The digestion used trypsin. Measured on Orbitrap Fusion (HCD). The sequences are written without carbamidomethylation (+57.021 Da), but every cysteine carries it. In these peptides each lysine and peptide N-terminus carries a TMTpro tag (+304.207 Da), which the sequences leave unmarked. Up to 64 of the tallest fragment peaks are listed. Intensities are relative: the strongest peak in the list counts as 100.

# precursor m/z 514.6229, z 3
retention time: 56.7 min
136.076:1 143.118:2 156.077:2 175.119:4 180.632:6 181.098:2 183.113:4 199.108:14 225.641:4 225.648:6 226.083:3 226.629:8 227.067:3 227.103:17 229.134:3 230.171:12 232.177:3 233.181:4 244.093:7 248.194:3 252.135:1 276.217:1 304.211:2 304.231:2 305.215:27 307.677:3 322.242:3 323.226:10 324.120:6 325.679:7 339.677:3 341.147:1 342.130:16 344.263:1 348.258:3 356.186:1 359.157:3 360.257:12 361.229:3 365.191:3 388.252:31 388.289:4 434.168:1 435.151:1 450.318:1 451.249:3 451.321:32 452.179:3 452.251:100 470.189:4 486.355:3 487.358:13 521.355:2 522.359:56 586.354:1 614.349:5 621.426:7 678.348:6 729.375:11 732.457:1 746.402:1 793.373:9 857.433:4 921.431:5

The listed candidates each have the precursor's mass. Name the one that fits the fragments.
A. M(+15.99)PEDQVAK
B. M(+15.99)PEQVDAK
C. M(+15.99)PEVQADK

A
In terms of matched b and y ions, the counts are 7 for A, 4 for B and 3 for C.

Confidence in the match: almost certain, 99%
Peak identities:
- y1, 451.32
- y2, 522.36
- y3, 621.43
- b1, 452.25
- b3, 678.35
- b4, 793.37
- b5, 921.43
- y4-NH3, 732.46
- b3-CH4SO, 614.35
- b4-CH4SO, 729.38
- b5-CH4SO, 857.43
- PE-CO internal, 199.11
- PE internal, 227.10
- DQ internal, 244.09
- PED-H2O internal, 324.12
- PED internal, 342.13
- PEDQ internal, 470.19
- intact tag, 305.22